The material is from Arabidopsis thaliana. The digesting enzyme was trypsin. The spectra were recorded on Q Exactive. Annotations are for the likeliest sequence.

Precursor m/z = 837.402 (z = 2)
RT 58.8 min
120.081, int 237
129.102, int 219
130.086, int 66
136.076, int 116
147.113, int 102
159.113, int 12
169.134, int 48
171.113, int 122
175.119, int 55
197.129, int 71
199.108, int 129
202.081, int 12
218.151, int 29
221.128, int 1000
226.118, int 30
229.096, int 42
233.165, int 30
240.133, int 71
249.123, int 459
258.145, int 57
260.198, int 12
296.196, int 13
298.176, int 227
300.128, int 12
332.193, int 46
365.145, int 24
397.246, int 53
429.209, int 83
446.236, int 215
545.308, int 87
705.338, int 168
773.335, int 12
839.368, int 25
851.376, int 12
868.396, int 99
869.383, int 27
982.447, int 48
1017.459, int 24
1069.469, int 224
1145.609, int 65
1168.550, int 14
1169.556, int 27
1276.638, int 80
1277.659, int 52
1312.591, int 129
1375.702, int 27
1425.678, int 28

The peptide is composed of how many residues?
It has 15 residues.

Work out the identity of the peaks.
ion	m/z
y1 +K	147.113
y2 +A	218.151
y3 +N	332.193
y4 +N	446.236
y5 +V	545.308
y6 +C[Carbamidomethyl]	705.338
y7 +Y	868.396
y8 +N	982.447
y9 +S	1069.469
y10 +V	1168.550
y12 +GS	1312.591
y13 +L	1425.678
b2 +TF	249.123
y1-18	129.102
y1-17	130.086
y4-17	429.209
y7-17	851.376
a2	221.128
LG internal	171.113
SN internal	202.081
LGS-18 internal	240.133
LGS internal	258.145
NNA internal	300.128
SNY internal	365.145
immonium F	120.081
immonium Y	136.076

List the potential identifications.
TFLGSVSNYC[Carbamidomethyl]VNNAK (confidence 0.99)

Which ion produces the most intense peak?
You are looking at a2 at m/z 221.128, which corresponds to the first 2 residues (TF), charge 1+, minus CO.

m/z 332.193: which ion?
mz=332.193; ion=y3; description=the last 3 residues (NAK), charge 1+

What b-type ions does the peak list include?
b2.

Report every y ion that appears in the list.
y1, y2, y3, y4, y5, y6, y7, y8, y9, y10, y12 and y13.